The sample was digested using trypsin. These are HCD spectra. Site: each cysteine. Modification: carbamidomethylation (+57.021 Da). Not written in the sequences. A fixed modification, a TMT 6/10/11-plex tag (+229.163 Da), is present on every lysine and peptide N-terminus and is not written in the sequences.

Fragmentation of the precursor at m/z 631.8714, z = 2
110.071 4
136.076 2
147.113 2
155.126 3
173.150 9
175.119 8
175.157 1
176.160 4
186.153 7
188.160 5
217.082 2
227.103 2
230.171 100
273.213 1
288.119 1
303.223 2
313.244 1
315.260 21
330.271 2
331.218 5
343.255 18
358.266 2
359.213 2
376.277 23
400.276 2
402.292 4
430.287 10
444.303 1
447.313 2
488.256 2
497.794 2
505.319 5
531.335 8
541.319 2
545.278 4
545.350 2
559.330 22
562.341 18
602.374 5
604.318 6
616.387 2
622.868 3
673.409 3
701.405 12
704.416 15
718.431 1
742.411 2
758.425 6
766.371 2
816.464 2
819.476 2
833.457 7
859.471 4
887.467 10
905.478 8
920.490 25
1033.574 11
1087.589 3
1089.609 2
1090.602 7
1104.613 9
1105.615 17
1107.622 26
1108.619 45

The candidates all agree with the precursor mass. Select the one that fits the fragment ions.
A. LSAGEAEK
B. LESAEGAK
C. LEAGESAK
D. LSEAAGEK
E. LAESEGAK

Option D.

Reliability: confident
Assignments: 230.171 whole tag, 288.119 internal SEA, 315.260 a1, 343.255 b1, 358.266 y1-H2O, 376.277 y1, 402.292 a2, 430.287 b2, 505.319 y2, 531.335 a3, 541.319 b3-H2O, 559.330 b3, 562.341 y3, 622.868 precursor-H2O²⁺, 673.409 a5, 701.405 b5, 704.416 y5, 758.425 b6, 833.457 y6, 859.471 a7, 887.467 b7, 920.490 y7